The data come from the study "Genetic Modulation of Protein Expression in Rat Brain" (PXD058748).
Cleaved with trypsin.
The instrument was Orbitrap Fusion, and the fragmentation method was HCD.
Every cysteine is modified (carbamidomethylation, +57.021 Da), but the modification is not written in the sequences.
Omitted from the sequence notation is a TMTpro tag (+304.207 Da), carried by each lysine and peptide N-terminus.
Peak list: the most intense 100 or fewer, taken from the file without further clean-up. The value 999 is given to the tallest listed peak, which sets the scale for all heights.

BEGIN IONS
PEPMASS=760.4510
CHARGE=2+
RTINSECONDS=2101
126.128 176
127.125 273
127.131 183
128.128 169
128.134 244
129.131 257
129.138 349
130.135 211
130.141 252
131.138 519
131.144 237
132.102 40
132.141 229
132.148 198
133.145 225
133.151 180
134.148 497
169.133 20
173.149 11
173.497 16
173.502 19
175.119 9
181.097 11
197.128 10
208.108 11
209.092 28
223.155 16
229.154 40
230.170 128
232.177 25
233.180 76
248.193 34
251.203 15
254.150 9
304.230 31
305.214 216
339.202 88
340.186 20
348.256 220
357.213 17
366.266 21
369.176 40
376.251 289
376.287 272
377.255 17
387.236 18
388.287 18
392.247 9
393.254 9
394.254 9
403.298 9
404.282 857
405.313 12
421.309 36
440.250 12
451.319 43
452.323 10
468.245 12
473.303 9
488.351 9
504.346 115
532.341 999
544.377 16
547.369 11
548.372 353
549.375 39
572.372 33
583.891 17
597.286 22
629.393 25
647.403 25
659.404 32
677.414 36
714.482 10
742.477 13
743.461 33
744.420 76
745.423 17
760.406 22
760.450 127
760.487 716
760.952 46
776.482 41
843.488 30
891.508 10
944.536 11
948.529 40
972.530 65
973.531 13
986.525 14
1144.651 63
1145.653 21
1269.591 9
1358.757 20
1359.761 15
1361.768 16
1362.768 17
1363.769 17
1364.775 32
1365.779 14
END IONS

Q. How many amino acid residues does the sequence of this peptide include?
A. 9 residues in total.

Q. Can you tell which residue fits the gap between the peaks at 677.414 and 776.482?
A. The separation is 99.068, consistent with valine (V) at residue mass 99.068.

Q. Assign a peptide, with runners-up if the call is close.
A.
1. APVGDVEPK - very strong

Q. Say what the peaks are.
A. 126.128 is reporter | 127.125 is reporter | 127.131 is reporter | 128.128 is reporter | 128.134 is reporter | 129.131 is reporter | 129.138 is reporter | 130.135 is reporter | 130.141 is reporter | 131.138 is reporter | 131.144 is reporter | 132.141 is reporter | 132.148 is reporter | 133.145 is reporter | 133.151 is reporter | 134.148 is reporter | 254.150 is int PVG | 305.214 is cleaved tag | 348.256 is a_1 | 369.176 is int PVGD | 376.251 is b_1 | 377.255 is b_1 iso1 | 451.319 is y_1 | 452.323 is y_1 iso1 | 468.245 is int PVGDV | 473.303 is b_2 | 544.377 is a_3 | 548.372 is y_2 | 549.375 is y_2 iso1 | 572.372 is b_3 | 597.286 is int PVGDVE | 629.393 is b_4 | 659.404 is y_3-H2O | 677.414 is y_3 | 744.420 is b_5 | 745.423 is b_5 iso1 | 760.450 is precursor++ | 760.952 is precursor++ iso1 | 776.482 is y_4 | 843.488 is b_6 | 891.508 is y_5 | 944.536 is a_7 | 948.529 is y_6 | 972.530 is b_7 | 973.531 is b_7 iso1 | 1144.651 is y_8 | 1145.653 is y_8 iso1

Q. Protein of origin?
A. Protein piccolo (Pclo, Q9JKS6), residues 700 to 708.